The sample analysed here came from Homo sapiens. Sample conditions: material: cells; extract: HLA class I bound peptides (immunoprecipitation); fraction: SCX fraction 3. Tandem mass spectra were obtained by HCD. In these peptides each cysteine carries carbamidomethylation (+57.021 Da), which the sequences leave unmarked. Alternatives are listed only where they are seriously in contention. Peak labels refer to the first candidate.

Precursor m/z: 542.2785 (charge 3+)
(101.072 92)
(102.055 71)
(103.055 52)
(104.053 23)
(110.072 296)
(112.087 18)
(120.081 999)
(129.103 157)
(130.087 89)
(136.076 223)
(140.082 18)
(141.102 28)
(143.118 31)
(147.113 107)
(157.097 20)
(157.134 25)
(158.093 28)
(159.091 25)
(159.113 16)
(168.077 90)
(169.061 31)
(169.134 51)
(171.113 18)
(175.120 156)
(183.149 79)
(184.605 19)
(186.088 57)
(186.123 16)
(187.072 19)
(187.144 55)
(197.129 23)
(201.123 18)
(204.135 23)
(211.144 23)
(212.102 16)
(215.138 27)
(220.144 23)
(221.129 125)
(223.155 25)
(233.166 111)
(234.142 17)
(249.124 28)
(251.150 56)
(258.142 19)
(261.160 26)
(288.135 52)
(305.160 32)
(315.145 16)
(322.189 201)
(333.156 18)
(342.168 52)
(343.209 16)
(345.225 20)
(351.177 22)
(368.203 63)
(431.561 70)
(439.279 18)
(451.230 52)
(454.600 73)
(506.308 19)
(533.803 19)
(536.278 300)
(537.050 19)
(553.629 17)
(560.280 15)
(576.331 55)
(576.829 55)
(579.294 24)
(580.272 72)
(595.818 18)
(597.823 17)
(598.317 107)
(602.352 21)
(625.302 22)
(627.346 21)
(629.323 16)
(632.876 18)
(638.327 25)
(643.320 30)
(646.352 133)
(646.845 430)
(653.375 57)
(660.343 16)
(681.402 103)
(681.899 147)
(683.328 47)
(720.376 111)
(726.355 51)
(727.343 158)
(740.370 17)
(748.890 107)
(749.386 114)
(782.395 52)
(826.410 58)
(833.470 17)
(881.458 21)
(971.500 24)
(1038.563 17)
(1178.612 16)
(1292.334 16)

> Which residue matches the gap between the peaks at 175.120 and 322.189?
gap=147.069; residue=phenylalanine (F); residue mass=147.068

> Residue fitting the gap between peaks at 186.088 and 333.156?
The gap amounts to 147.068; the matching residue is phenylalanine (F) at residue mass 147.068.

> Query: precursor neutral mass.
1623.814 Da, i.e. (m/z − 1.00728) × 3.

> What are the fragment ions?
101.072 a1, 102.055 immonium E, 112.087 immonium R-NH3, 120.081 immonium F, 158.093 a2, 168.077 b2-H2O, 169.061 b2-NH3, 175.120 y1, 186.088 b2, 212.102 int PN, 305.160 a3, 315.145 b3-H2O, 322.189 y2, 333.156 b3, 342.168 b6-NH3 2+, 368.203 int PNR, 431.561 y10 3+, 451.230 y3, 536.278 prec-H2O 3+, 579.294 b10-NH3 2+, 580.272 y4, 598.317 y9 2+, 638.327 y10-NH3 2+, 643.320 b11-H2O 2+, 646.845 y10 2+, 683.328 b6-NH3, 720.376 y11 2+, 727.343 y5, 740.370 y12-NH3 2+, 748.890 y12 2+, 749.386 y12 2+ iso1, 782.395 b7-NH3, 826.410 y6, 881.458 b8-NH3, 1178.612 y9-NH3

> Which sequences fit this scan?
QGFPNRVVFQ[+0.9840]EFR
Probability: 0.99